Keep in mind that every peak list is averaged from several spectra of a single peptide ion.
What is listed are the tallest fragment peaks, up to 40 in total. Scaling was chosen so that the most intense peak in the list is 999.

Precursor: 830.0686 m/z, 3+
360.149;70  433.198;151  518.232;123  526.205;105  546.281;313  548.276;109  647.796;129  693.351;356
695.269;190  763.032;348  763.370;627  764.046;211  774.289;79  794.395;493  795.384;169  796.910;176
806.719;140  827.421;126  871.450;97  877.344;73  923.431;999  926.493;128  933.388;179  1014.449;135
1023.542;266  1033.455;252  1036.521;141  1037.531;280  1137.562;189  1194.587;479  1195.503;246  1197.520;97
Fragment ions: {"y3": 433.20, "y4": 546.28, "y5": 693.35, "y6": 794.40, "y7": 923.43, "b8": 933.39, "b9-H2O": 1014.45, "y8": 1036.52, "y9": 1137.56, "y10": 1194.59, "b10": 1195.50}
Interpretation: ITSIEDC(cam)NVYVGTLETFIEER - 99%
PTMs: carbamidomethylation on C7 | Elemental formula: C108H170N26O39S | Calculated mass: 2487.1839 Da | Order taken from the database: I1-N8, V9-Y10, E19-R21

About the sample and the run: Organism(s): Zea mays. Acquired with CID fragmentation.